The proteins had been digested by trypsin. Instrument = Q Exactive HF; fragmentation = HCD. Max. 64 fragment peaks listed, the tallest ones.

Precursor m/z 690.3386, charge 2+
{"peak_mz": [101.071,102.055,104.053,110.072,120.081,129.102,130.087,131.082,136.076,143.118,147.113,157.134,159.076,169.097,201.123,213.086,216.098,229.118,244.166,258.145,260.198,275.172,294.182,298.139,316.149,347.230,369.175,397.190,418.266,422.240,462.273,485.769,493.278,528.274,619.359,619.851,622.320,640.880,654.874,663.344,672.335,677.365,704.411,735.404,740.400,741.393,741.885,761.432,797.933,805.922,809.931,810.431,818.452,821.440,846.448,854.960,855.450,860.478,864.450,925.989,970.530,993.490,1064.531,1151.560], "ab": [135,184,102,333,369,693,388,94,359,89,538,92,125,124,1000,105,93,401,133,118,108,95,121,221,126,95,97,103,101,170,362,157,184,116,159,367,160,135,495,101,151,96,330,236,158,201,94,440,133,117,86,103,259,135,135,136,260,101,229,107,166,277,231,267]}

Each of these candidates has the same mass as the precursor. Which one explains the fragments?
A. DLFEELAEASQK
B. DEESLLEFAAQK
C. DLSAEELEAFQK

Select C (DLSAEELEAFQK).

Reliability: secure, 99%
Assignments:
101.071 → imm Q
102.055 → imm E
120.081 → imm F
129.102 → y1-H2O
130.087 → y1-NH3
147.113 → y1
201.123 → a2
229.118 → b2
258.145 → y2-NH3
275.172 → y2
298.139 → b3-H2O
316.149 → b3
369.175 → b4-H2O
422.240 → y3
493.278 → y4
622.320 → y5
735.404 → y6
864.450 → y7
993.490 → y8
1064.531 → y9
1151.560 → y10